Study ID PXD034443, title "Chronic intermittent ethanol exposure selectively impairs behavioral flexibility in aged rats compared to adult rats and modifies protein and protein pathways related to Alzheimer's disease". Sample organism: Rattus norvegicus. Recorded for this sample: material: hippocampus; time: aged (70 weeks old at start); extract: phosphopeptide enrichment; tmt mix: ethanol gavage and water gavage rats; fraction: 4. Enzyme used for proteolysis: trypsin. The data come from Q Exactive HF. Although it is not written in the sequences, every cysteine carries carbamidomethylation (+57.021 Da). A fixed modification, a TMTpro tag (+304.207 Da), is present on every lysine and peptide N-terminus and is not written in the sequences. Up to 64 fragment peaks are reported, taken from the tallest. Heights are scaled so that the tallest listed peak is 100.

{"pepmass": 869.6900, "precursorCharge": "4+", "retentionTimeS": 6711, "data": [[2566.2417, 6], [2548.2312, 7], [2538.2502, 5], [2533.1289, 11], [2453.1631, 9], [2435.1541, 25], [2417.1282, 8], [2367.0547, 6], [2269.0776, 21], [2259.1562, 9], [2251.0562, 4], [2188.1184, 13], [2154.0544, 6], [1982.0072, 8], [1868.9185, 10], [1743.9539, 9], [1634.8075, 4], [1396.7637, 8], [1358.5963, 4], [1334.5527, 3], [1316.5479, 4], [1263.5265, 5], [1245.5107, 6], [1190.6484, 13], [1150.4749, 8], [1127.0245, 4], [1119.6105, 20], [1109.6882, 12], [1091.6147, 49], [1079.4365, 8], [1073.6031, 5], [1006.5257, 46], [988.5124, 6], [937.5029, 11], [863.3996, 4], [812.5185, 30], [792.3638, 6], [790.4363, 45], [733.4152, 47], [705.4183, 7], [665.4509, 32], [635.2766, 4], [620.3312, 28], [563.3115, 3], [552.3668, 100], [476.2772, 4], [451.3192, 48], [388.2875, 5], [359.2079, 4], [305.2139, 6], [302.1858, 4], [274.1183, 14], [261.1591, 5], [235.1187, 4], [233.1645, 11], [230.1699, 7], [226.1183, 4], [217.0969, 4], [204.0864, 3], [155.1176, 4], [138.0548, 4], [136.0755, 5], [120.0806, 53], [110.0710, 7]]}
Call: GNSGLGFS[+79.9663]IAGGTDNPHIGDDPSIFITK
Match confidence: 0.99
Modified residues: phosphorylation on S8; Formula: C138[13C]14H238N35[15N]4O51P; Calculated monoisotopic mass: 3474.7318 Da; Error: -0.2 ppm; Explained intensity: 75%; Cleavages seen: 15 of 27; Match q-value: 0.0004; From protein: Disks large homolog 4 (Dlg4, P31016); Protein positions: 71-98; Protein's organism: Rattus norvegicus; Neutral mass: 3474.731 Da; Order taken from the database: G1-N2, S8-I9, G11-N15, P16-I18, G19-D21, P22-I24
Fragment matches: y2 552.3668 | F immonium 120.0806 | y1 451.3192 | b5 733.4152 | b8-H3PO4 1006.5257 | b6 790.4363 | y3 665.4509 | y4 812.5185 | b4 620.3312 | b21-H3PO4 2269.0776 | b9-H3PO4 1119.6105 | b10-H3PO4 1190.6484 | y18 2188.1184 | y7 1109.6882 | IF-CO internal 233.1645 | b23-H2O 2533.1289 | b7 937.5029 | b17-H3PO4 1868.9185 | b23-H3PO4 2453.1631 | y19 2259.1562 | y13 1743.9539 | b18-H3PO4 1982.0072 | y10 1396.7637 | H immonium 110.0710 | a5 705.4183 | b24-H3PO4 2566.2417 | b20-H3PO4 2154.0544 | intact tag 305.2139 | b21 2367.0547 | IF internal 261.1591 | b15-H3PO4 1634.8075 | PHIGDD internal 635.2766 | PH internal 235.1187 | b2 476.2772 | b3 563.3115